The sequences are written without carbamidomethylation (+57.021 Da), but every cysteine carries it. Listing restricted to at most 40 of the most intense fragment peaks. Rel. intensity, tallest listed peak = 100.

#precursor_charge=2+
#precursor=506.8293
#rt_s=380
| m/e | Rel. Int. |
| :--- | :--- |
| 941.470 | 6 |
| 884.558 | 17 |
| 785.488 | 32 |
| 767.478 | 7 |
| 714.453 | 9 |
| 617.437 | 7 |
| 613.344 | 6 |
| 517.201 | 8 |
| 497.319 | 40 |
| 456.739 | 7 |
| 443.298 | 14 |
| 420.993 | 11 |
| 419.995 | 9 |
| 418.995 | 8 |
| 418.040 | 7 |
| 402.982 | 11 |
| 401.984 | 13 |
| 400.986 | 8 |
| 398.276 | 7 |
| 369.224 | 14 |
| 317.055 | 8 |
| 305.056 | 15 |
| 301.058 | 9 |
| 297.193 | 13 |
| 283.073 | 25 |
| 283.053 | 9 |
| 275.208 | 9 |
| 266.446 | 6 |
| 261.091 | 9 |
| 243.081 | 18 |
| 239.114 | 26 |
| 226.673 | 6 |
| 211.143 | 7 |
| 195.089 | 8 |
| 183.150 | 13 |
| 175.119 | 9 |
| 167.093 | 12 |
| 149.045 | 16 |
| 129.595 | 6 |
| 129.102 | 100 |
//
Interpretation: KVAVATPAKK
Posterior probability: 0.99
Mods: none | Formula: C46H85N13O12 | Calculated monoisotopic mass: 1011.6441 Da | Explained intensity: 35% | Cleavages seen: 6 of 9 | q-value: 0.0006 | Protein match: Nucleolin (NCL, P19338) | Position in protein: 71-80 | Neutral mass: 1011.644 Da | Residues whose order the peaks leave open: A5-T6, P7-A8
Annotated peaks:
129.10 → y1-H2O
211.14 → b2-NH3
275.21 → y2
398.28 → b4
443.30 → y4
714.45 → y7
767.48 → y8-H2O
785.49 → y8
884.56 → y9

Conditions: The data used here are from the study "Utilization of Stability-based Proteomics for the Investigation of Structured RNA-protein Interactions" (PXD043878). Biological source: Homo sapiens. Recorded for this sample: strain: LNCaP; material: nuclear lysate. The protease used was trypsin. The peptide ions were fragmented by HCD; the mass spectrometer was Orbitrap Exploris 480.